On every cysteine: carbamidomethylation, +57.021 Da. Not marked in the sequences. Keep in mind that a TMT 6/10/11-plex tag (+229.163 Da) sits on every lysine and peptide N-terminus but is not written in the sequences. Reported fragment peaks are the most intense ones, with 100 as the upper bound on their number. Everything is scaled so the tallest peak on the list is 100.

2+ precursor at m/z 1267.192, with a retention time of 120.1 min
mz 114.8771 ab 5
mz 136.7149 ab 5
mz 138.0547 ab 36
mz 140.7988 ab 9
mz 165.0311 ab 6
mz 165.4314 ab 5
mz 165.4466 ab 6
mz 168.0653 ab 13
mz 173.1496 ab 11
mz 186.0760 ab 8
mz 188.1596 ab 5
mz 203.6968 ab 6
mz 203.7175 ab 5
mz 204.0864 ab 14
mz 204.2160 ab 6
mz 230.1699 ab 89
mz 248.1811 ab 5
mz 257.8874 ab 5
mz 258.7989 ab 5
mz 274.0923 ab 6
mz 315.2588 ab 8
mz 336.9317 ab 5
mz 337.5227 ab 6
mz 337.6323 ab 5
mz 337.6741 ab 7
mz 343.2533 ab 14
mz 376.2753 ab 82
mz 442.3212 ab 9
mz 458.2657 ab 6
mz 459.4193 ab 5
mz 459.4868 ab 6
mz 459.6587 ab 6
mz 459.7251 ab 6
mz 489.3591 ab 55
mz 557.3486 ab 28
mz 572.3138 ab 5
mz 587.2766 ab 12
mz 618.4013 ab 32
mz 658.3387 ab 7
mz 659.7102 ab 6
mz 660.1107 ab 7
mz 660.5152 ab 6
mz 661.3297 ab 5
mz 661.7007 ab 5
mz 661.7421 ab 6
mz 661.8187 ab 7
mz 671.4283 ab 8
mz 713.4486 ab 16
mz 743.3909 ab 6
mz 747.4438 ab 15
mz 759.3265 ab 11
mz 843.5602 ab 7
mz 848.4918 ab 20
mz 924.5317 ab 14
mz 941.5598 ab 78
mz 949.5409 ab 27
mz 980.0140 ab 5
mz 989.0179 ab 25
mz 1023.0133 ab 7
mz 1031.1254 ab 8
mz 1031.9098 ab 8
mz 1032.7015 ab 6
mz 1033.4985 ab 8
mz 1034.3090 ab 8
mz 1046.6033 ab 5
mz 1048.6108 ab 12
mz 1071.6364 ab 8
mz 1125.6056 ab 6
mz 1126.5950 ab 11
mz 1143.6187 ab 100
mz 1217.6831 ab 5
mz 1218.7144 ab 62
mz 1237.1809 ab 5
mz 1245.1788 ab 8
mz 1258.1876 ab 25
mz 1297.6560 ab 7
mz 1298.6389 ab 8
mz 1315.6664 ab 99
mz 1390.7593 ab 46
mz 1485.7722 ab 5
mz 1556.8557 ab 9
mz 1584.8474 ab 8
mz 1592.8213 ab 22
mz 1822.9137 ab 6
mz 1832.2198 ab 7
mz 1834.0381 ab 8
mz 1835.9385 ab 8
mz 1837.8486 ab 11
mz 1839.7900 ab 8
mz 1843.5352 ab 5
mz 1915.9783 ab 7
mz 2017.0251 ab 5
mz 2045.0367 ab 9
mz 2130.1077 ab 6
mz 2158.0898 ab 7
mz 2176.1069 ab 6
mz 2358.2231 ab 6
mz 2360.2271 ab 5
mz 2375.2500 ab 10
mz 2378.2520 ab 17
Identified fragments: 376.2753 (y1 +K) | 489.3591 (y2 +L) | 618.4013 (y3 +E) | 747.4438 (y4 +E) | 848.4918 (y5 +T) | 949.5409 (y6 +T) | 1048.6108 (y7 +V) | 1218.7144 (y9 +GL) | 1390.7593 (y11 +GD) | 1592.8213 (y13 +SD) | 989.0179 (y16++ +RID) | 343.2533 (b1 +I) | 442.3212 (b2 +V) | 557.3486 (b3 +D) | 713.4486 (b4 +R) | 941.5598 (b6 +ID) | 1143.6187 (b8 +SD) | 1315.6664 (b10 +GD) | 658.3387 (b10++) | 1485.7722 (b12 +GL) | 743.3909 (b12++) | 1584.8474 (b13 +V) | 1915.9783 (b16 +TTE) | 2045.0367 (b17 +E) | 1023.0133 (b17++) | 2158.0898 (b18 +L) | 980.0140 (y16-H2O++) | 924.5317 (b6-NH3) | 1125.6056 (b8-H2O) | 1126.5950 (b8-NH3) | 1297.6560 (b10-H2O) | 1298.6389 (b10-NH3) | 315.2588 (a1) | 1556.8557 (a13) | 2017.0251 (a17) | 2130.1077 (a18) | 1258.1876 (parent-H2O++) | 230.1699 (cleaved tag)
Peptide matches: {"IVDRIDSDGDGLVTTEELK": "99%"}
PTMs: only the fixed ones; Chemical formula: C103[13C]8H187N25[15N]2O39; Bonds covered: 14 of 18; From protein: Reticulocalbin-1 (Rcn1, Q05186); Protein positions: 81-99; Precursor neutral mass: 2532.369 Da; Residues whose order the peaks leave open: I5-D6, S7-D8, G9-D10, G11-L12

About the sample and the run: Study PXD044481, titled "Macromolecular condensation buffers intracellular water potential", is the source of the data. Sampled organism(s): Mus musculus. The sample: material: primary lung fibroblasts; tmt channels: control, hypoosmotic, hyperosmotic, low temperature, high temperature (duplicates) mixed in one run. Digestion was done with trypsin. Peptides were fragmented with HCD and the spectra were recorded on Q Exactive.